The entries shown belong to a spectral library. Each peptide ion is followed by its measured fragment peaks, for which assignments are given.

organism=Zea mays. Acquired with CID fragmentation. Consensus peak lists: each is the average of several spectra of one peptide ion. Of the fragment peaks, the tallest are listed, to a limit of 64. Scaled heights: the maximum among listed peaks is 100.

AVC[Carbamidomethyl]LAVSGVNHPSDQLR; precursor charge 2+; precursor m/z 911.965
13.00(1)
331.14(35) "b3"
416.25(74) "y3"
515.26(60) "b5"
602.28(16)
605.29(28) "y11²⁺"
614.33(100) "b6"
690.85(22)
701.36(17) "b7"
715.36(77) "y6"
817.89(14) "y15-H2O²⁺"
826.90(96) "y15²⁺"
852.42(15) "y7"
853.42(23)
858.45(11)
902.96(8) "precursor-H2O²⁺"
903.44(72) "precursor-NH3²⁺"
966.46(71) "y8"
1065.54(26) "y9"
1109.54(11)
1122.56(43) "y10"
1209.58(70) "y11"
1210.57(18) "y11 M+1"
1379.69(18) "y13"
1381.70(8)
Estimated probability: 99%

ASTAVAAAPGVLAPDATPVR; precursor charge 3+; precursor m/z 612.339
254.14(6) "int PGV"
288.20(8)
367.23(5) "int PGVL"
371.23(5) "y3"
378.20(7) "y7²⁺"
402.23(4) "a5"
412.21(5) "b5-H2O"
430.22(6) "b5"
455.22(6)
483.25(5) "b6-H2O"
501.26(6) "b6"
536.28(5)
543.32(21) "y5"
572.30(11) "b7"
589.30(5)
596.83(7) "y12²⁺"
625.32(6) "b8-H2O"
643.33(13) "b8"
658.34(27) "y6"
688.37(9)
737.39(3) "y7-H2O"
755.39(100) "y7"
797.40(4) "b10"
825.43(11)
826.43(41) "y8"
896.46(12) "b11"
897.43(10)
898.47(7)
939.51(18) "y9"
1010.52(8)
1192.66(6) "y12"
Estimated probability: 99%

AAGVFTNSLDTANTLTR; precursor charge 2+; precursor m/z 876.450
271.17(26) "a4"
276.16(21) "y2"
299.17(30) "b4"
389.24(16) "y3"
401.21(11)
418.24(28) "a5"
419.24(10)
446.23(43) "b5"
490.29(24) "y4"
502.25(12)
529.27(17) "b6-H2O"
547.28(31) "b6"
563.27(13)
591.27(17)
604.33(39) "y5"
643.31(12) "b7-H2O"
644.31(19)
661.32(19) "b7"
675.37(30) "y6"
690.33(20)
701.35(6)
718.85(22) "y13-NH3²⁺"
727.36(33) "y13²⁺"
728.36(40)
731.33(24) "b8-NH3"
734.37(84)
748.35(22) "b8"
776.42(42) "y7"
796.89(11) "y15-NH3²⁺"
805.40(22) "y15²⁺"
823.40(70)
823.90(79)
833.44(11) "a9"
843.43(10) "b9-H2O"
844.41(15) "b9-NH3"
859.42(16)
861.43(19) "b9"
867.43(57) "precursor-H2O²⁺"
867.93(73) "precursor-NH3²⁺"
891.44(100) "y8"
956.48(32)
976.46(19) "b10"
1004.52(51) "y9"
1091.56(47) "y10"
1205.60(41) "y11"
1306.64(40) "y12"
1307.66(40) "y12 M+1"
1453.72(19) "y13"
1456.71(9)
Estimated probability: 99%

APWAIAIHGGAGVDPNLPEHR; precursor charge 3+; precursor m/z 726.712
355.17(21) "b3"
426.21(27) "b4"
431.72(39) "y7²⁺"
538.26(100) "y4"
623.31(18)
651.35(24) "y5"
658.83(34) "b14²⁺"
671.01(20)
703.02(45) "y20³⁺"
718.33(17)
723.41(15) "b7"
728.35(45) "y14²⁺"
765.39(43) "y6"
778.37(17)
785.40(20)
820.41(32) "y16²⁺"
820.91(38) "b17²⁺"
862.44(96) "y7"
876.95(35) "y17²⁺"
894.45(38)
912.47(52) "y18²⁺"
962.49(17)
977.47(38) "y8"
1005.51(45) "y19²⁺"
Estimated probability: 99%